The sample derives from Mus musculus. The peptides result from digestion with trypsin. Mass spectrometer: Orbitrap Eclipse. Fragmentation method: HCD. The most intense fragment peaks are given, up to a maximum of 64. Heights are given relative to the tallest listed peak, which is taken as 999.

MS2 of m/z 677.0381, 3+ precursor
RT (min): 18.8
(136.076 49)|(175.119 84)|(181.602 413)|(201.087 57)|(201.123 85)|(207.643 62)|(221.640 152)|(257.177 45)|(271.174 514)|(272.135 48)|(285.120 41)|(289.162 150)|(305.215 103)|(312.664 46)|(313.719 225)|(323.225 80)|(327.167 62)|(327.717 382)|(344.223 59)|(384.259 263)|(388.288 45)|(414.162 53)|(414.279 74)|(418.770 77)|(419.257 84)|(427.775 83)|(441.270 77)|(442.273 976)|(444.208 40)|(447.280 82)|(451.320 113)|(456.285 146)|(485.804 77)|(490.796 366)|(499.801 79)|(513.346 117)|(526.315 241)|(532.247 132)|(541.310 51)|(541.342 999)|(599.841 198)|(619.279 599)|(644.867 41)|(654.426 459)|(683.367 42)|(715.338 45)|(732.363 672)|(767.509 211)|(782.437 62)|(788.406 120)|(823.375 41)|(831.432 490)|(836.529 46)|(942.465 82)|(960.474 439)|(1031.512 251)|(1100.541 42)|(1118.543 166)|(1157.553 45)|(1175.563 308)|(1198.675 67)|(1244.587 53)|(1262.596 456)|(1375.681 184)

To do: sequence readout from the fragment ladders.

The uncharged mass of the precursor at m/z 677.0381 (3+) is 2028.092 Da.

y series, read from the C-terminus, starting from water plus a proton (19.018):
y1 175.119: +156.101 = R
y? 289.162: +114.043 = maybe N, or G + G
y? 532.247: +243.085 = possibly D + Q, or E + N, or G + W (order not shown)
y? 619.279: +87.032 = S
y? 732.363: +113.084 = L/I
y? 831.432: +99.069 = V
y? 960.474: +129.042 = E
y? 1031.512: +71.038 = A
y? 1118.543: +87.031 = S
y? 1175.563: +57.020 = G
y? 1262.596: +87.033 = S
y? 1375.681: +113.085 = L/I
From the final y ion to the whole peptide (MH+): 653.42 = an unresolved gap

b series, read from the N-terminus, beginning at a proton (1.007):
b1 442.273: +441.266 = H with the terminal +304.21
b2 541.342: +99.069 = V
b3 654.426: +113.084 = L/I
b4 767.509: +113.083 = L/I
b? 1198.675: +431.166 = an unresolved gap

The steps fix [+304.2071]-HVLLSGSAEVLS{243.085}{114.043}R, where a mass stands for residues that they leave open. Leu and Ile weigh the same, so both are written L.

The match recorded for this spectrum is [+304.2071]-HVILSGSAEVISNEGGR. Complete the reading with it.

243.085: NE, 243.086 by calculation
114.043: GG, 114.043 by calculation
Its calculated mass is 2028.092 Da, and the precursor gives 2028.092.

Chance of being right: 99%
Peak annotations: 175.119 -> y1 +R | 289.162 -> y3 +GG | 532.247 -> y5 +NE | 619.279 -> y6 +S | 732.363 -> y7 +I | 831.432 -> y8 +V | 960.474 -> y9 +E | 1031.512 -> y10 +A | 1118.543 -> y11 +S | 1175.563 -> y12 +G | 1262.596 -> y13 +S | 1375.681 -> y14 +L | 442.273 -> b1 +[+304.2071]-H | 221.640 -> b1++ | 541.342 -> b2 +V | 271.174 -> b2++ | 654.426 -> b3 +I | 327.717 -> b3++ | 767.509 -> b4 +L | 384.259 -> b4++ | 427.775 -> b5++ +S | 456.285 -> b6++ +G | 499.801 -> b7++ +S | 1198.675 -> b9 +AE | 599.841 -> b9++ | 272.135 -> y3-NH3 | 715.338 -> y7-NH3 | 942.465 -> y9-H2O | 1100.541 -> y11-H2O | 1157.553 -> y12-H2O | 1244.587 -> y13-H2O | 836.529 -> b5-H2O | 418.770 -> b5-H2O++ | 447.280 -> b6-H2O++ | 490.796 -> b7-H2O++ | 526.315 -> b8-H2O++ | 414.279 -> a1 | 513.346 -> a2 | 201.087 -> int(AE) | 201.123 -> int(LS) | 444.208 -> int(ISNE) | 305.215 -> intact tag